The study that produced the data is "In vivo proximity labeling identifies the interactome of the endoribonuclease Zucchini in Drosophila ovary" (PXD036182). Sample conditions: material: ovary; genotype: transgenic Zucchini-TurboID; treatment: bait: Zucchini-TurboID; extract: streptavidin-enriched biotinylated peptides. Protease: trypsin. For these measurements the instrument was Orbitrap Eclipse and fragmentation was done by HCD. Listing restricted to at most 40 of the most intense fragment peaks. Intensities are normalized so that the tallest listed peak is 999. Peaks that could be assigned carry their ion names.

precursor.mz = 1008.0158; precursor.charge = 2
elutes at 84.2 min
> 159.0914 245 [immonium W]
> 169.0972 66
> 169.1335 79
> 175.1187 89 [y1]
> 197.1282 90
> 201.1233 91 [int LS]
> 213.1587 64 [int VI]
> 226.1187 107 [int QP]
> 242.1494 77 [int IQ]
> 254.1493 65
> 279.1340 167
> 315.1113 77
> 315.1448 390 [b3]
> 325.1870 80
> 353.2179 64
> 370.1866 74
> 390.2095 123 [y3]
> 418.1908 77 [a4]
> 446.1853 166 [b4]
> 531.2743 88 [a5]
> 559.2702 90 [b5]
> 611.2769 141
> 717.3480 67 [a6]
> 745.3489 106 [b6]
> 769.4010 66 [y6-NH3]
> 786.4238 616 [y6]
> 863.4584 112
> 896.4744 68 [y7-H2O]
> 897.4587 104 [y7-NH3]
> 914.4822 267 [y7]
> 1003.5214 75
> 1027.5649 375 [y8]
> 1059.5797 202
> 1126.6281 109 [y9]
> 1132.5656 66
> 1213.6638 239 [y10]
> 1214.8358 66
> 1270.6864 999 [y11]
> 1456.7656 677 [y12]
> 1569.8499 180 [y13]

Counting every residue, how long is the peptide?
Residues: 17.

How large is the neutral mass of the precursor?
Neutral mass = 2 × (m/z − 1.00728) = 2014.017 Da.

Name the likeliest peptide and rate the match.
#1 AGWMLWGSVIQPWLSQR (0.99)